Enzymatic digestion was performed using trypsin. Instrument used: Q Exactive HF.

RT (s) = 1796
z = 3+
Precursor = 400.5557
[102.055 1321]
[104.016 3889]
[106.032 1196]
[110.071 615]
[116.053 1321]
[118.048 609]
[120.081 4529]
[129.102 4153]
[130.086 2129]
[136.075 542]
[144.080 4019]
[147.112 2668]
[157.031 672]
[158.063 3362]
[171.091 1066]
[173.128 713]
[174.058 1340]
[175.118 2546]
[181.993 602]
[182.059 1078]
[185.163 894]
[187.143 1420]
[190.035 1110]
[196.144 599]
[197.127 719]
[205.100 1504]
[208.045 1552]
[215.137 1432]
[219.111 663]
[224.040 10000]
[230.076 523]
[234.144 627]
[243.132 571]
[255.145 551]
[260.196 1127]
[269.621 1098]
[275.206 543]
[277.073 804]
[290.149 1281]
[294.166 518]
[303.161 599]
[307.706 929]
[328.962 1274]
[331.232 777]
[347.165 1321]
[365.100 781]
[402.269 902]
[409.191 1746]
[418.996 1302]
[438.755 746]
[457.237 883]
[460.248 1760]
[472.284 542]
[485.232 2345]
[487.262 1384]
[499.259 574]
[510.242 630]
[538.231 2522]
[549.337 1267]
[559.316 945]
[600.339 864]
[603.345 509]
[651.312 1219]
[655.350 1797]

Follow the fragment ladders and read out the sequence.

Charge 3+ and m/z 400.5557 put the neutral mass of the precursor at 1198.645 Da.

Start at 19.018 (water plus a proton) and follow the y series from the C-terminus:
y1 147.112: +128.094 = K
y2 260.196: +113.084 = L/I
y3 331.232: +71.036 = A
y4 402.269: +71.037 = A
y5 549.337: +147.068 = F
The last y ion falls 650.32 short of MH+, which corresponds to a gap that this step does not resolve

We read the b series from the N-terminus, starting from a proton (1.007):
b2 294.166: +293.159 = tentatively H + R, order unknown
b3 409.191: +115.025 = D
b4 538.231: +129.040 = E
b5 651.312: +113.081 = L/I

Partial sequence: [293.159 Da]DELFAALK. Any L could be I.

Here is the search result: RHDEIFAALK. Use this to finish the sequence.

293.159: RH, 293.160 by calculation
The peptide's calculated mass is 1198.646 Da.

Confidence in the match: 99%
Fragment matches: immonium E 102.055 | immonium H 110.071 | immonium F 120.081 | y1-H2O 129.102 | y1-NH3 130.086 | y1 147.112 | b3++ 205.100 | y2 260.196 | b4++ 269.621 | FAA internal 290.149 | b2 294.166 | y3 331.232 | y4 402.269 | b3 409.191 | a4 510.242 | b4 538.231 | y5 549.337 | b5 651.312